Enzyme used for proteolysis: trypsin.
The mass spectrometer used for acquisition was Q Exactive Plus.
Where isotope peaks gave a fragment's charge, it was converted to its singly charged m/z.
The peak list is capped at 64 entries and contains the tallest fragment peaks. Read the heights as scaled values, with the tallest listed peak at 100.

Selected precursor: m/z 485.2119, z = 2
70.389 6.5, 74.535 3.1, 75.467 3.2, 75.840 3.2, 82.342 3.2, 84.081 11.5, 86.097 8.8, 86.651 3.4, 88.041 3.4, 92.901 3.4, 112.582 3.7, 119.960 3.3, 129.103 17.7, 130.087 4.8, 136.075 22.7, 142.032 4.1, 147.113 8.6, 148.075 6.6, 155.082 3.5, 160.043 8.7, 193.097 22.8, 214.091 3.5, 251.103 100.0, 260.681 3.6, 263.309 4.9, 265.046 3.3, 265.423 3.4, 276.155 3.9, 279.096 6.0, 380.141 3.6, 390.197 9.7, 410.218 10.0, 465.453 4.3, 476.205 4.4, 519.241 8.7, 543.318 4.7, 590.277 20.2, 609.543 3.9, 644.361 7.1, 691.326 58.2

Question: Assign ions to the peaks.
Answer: 147.113 (y1 +K), 276.155 (y2 +E), 390.197 (y3 +N), 519.241 (y4 +E), 590.277 (y5 +A), 691.326 (y6 +T), 279.096 (b2 +DY), 380.141 (b3 +T), 129.103 (y1-H2O), 130.087 (y1-NH3), 88.041 (a1), 251.103 (a2), 476.205 (p-H2O^2), 84.081 (imm K-NH3), 136.075 (imm Y)

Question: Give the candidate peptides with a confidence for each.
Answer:
1) DYTAENEK (near certain)

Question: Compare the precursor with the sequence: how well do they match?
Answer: Error in ppm: +0.6 (calculated m/z 485.2116).

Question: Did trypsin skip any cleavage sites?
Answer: There are none.

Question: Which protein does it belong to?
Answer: Peptidyl-prolyl cis-trans isomerase (SAMN05444388_102578, A0A1M5JKE0), residues 26 to 33.

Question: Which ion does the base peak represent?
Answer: The ion observed at m/z 251.103 is a2. It represents the first 2 residues (DY), charge 1+, minus CO.